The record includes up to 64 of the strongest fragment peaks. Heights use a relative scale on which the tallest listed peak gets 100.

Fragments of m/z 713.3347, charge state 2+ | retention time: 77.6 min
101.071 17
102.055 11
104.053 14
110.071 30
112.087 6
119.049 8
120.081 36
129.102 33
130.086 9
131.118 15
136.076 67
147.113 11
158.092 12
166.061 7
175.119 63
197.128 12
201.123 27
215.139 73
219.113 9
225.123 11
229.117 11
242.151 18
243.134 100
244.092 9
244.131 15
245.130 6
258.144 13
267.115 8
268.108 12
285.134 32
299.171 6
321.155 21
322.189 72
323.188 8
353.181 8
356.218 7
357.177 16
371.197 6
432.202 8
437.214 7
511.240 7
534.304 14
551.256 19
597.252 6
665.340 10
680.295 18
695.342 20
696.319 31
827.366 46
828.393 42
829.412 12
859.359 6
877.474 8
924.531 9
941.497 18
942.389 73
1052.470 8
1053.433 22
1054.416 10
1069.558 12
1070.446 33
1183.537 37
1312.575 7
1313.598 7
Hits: {"IELQDFENDFR": "99%"}
Mods: none | Intensity explained: 54% | Protein's organism: Dreissena polymorpha
Annotated peaks: 101.071 [Imm-Q] | 102.055 [Imm-E] | 112.087 [Imm-R-NH3] | 120.081 [Imm-F] | 158.092 [y1-NH3] | 175.119 [y1] | 215.139 [a2] | 225.123 [b2-H2O] | 242.151 [internal-LQ] | 243.134 [b2] | 244.092 [internal-QD] | 322.189 [y2] | 356.218 [b3] | 357.177 [internal-LQD] | 437.214 [y3] | 551.256 [y4] | 680.295 [y5] | 827.366 [y6] | 942.389 [y7] | 1053.433 [y8-NH3] | 1070.446 [y8] | 1183.537 [y9] | 1312.575 [y10]

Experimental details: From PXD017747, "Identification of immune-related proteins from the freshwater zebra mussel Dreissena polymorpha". The sample was obtained from Dreissena polymorpha. Enzymatic digestion was performed using trypsin. For these measurements the instrument was Q Exactive HF.